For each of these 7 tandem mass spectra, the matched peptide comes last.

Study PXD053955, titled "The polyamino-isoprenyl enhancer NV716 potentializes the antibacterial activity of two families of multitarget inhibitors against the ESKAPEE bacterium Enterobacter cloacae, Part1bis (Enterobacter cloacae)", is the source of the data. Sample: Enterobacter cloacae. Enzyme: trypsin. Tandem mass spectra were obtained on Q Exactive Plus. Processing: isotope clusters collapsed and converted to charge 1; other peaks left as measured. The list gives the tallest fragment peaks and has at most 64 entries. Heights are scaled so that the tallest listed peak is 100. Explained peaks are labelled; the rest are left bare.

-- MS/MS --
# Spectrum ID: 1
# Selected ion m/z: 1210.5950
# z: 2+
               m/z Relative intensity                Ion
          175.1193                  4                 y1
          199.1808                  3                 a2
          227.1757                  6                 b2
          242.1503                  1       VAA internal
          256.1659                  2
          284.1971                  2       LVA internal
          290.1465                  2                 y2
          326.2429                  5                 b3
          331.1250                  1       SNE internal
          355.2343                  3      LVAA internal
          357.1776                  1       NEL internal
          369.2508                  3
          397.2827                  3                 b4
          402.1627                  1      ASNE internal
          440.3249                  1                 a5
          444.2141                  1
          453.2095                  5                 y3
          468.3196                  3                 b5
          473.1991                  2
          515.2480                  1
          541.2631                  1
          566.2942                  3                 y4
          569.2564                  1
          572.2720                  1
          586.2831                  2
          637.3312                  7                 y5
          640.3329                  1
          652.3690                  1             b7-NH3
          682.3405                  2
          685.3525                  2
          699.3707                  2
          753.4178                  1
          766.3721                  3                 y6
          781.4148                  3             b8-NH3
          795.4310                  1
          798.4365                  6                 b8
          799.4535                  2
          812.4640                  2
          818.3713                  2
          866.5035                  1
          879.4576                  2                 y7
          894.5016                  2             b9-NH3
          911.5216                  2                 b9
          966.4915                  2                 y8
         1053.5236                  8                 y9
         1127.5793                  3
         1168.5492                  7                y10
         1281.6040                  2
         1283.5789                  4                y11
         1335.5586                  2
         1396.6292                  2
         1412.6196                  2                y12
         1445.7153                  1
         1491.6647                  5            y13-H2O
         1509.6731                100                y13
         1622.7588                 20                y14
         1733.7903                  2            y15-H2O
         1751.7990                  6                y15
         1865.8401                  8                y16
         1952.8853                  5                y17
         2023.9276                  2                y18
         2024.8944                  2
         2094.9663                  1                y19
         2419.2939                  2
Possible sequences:
  LLVAASNELPEDDSSLEALYDR: 0.99
Mods: none; Elemental formula: C104H166N26O40; Error: -0.0 ppm; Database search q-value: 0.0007; Order taken from the database: none

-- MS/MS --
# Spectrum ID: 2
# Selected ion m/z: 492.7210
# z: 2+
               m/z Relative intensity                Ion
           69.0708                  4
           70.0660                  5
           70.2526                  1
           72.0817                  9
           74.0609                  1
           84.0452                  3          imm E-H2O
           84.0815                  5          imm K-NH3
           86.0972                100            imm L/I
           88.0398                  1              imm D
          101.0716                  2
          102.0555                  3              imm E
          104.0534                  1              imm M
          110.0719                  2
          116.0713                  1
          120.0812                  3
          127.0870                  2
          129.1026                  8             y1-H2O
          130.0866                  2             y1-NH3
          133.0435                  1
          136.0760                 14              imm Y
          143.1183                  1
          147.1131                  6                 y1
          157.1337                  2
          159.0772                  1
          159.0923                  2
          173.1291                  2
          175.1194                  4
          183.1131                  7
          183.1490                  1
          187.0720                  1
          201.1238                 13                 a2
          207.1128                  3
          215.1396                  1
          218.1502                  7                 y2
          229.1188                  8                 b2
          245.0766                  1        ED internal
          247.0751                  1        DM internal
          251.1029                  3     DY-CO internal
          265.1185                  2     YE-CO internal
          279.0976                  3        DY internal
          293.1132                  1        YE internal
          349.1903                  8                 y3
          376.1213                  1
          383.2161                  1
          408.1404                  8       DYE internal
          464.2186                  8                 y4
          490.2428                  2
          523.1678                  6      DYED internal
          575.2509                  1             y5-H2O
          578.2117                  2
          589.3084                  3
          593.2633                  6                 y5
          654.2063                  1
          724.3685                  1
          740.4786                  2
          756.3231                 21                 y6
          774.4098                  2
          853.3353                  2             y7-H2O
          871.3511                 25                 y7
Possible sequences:
  IDYEDMAK: 0.99
Mods: none; Elemental formula: C42H65N9O16S; Error: +0.5 ppm; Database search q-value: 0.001; Order taken from the database: none

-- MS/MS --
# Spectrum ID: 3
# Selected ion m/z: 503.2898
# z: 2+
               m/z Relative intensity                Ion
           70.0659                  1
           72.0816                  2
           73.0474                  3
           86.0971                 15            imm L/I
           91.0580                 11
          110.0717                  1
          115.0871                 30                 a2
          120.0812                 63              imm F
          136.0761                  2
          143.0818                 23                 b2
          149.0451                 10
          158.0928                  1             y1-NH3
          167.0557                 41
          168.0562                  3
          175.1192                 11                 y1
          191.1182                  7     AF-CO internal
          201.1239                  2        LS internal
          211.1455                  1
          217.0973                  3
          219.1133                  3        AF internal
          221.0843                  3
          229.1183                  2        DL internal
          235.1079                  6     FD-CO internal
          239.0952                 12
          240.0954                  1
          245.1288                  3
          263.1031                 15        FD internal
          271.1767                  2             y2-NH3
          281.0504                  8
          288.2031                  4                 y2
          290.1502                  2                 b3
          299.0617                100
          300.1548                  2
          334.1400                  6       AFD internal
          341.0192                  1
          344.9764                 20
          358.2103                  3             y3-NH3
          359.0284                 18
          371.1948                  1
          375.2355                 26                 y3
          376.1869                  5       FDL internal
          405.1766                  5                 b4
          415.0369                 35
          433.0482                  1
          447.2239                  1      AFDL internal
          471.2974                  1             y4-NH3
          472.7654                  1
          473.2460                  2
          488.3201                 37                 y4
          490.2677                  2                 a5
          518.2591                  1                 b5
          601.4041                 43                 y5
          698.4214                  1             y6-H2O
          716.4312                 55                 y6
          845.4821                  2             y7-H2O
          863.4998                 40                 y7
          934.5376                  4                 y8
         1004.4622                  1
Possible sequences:
  AAFDLLSLR: 0.99
Mods: none; Elemental formula: C46H76N12O13; Error: -0.4 ppm; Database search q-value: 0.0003; Order taken from the database: none

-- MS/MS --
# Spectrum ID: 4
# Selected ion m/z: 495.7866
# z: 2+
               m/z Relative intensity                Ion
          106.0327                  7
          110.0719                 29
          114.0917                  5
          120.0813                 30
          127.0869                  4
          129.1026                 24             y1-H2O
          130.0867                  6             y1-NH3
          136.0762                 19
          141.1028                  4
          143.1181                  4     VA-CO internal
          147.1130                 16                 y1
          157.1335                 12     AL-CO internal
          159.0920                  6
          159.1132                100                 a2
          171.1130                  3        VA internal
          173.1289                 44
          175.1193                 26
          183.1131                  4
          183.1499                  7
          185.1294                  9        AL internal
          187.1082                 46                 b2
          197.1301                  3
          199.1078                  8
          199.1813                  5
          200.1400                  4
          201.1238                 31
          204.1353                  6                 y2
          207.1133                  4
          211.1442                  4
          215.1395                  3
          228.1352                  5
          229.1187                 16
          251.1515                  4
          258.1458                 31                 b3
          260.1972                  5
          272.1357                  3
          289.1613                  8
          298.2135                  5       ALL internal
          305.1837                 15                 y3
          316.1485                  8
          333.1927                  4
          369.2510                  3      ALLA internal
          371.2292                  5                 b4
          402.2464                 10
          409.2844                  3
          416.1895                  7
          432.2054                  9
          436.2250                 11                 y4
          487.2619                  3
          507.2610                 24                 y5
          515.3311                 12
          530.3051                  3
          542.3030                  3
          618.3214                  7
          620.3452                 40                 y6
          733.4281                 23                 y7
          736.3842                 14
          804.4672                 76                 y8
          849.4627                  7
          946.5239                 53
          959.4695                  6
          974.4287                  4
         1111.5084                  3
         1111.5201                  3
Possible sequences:
  SVALLAMTGK: 0.99
Mods: none; Elemental formula: C43H79N11O13S; Error: +0.7 ppm; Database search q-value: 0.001; Order taken from the database: S1-V2

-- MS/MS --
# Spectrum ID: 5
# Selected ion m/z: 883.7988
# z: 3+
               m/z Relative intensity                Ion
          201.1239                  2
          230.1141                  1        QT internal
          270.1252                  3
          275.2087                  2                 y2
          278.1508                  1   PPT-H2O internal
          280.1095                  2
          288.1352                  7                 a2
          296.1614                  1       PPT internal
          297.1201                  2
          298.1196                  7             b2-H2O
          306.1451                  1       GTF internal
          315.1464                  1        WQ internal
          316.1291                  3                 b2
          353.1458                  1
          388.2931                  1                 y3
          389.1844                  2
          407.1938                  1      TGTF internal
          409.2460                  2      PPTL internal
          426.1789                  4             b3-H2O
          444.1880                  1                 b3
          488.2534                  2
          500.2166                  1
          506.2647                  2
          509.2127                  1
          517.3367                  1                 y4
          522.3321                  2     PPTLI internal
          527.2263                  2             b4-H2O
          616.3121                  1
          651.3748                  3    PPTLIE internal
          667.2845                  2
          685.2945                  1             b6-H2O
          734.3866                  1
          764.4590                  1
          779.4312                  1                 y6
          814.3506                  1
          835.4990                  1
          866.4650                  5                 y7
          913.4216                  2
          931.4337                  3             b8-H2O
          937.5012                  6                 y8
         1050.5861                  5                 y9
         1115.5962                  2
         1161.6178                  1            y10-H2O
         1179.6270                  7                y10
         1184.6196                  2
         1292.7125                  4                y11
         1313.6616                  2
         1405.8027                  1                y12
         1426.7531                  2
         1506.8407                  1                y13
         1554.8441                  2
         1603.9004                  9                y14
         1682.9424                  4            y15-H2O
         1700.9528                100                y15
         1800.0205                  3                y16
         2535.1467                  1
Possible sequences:
  EWQTGTFVPPTLIELASFDELKK: 0.99
Mods: none; Elemental formula: C124H189N27O37; Error: +0.3 ppm; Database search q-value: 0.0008; Order taken from the database: E1-W2, T4-F7, F18-D19

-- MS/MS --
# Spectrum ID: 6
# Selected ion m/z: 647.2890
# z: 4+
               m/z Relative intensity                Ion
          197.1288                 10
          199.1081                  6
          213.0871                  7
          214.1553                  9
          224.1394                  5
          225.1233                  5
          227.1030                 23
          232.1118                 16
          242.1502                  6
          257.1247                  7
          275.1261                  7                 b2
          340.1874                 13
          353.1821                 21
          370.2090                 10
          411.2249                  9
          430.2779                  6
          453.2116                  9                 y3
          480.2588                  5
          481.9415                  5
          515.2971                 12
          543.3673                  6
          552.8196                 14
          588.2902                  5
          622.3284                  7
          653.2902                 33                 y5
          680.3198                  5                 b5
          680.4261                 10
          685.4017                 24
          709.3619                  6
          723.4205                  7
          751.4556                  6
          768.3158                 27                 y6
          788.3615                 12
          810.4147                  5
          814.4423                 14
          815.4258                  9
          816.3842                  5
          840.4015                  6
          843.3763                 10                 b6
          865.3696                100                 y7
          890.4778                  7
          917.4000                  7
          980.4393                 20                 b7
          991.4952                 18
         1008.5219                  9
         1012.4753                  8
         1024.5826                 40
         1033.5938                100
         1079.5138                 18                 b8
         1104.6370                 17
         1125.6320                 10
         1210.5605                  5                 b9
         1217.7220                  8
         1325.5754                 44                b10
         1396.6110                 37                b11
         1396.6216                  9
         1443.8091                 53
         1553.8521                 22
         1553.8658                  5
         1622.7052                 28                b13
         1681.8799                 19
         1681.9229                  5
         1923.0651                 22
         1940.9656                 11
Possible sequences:
  HHEYLYHVMDAPEVPDAEYDR: 0.99
Mods: none; Elemental formula: C115H160N30O37S; Error: -0.5 ppm; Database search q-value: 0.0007; Order taken from the database: E3-L5, P12-E13, A17-E18, Y19-R21

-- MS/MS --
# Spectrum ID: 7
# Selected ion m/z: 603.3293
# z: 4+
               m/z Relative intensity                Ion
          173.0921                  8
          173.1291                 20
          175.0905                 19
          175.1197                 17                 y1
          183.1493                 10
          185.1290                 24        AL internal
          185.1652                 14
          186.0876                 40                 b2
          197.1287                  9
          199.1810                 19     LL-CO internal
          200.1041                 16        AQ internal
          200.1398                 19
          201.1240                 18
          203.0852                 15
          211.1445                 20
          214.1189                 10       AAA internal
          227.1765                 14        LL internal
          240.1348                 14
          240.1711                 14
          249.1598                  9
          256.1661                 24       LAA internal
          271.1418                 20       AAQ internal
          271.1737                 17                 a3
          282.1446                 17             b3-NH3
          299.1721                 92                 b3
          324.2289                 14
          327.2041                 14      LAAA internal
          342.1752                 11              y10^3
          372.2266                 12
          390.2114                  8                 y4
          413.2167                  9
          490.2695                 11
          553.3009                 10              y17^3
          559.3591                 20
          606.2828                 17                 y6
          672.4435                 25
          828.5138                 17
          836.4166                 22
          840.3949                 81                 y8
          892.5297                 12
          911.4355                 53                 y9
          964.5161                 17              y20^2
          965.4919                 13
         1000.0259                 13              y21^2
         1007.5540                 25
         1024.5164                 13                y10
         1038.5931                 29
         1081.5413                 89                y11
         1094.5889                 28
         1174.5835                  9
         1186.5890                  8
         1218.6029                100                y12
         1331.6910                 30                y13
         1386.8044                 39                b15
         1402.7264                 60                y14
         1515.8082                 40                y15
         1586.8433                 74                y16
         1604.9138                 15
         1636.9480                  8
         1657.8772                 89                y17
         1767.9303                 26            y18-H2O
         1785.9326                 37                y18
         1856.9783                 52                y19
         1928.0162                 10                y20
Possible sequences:
  NALLAAAQAAIALHGIAPHSEGASR: 0.99
Mods: none; Elemental formula: C104H172N34O32; Error: +0.2 ppm; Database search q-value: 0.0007; Order taken from the database: N1-A2, P18-H19, S20-E21, G22-S24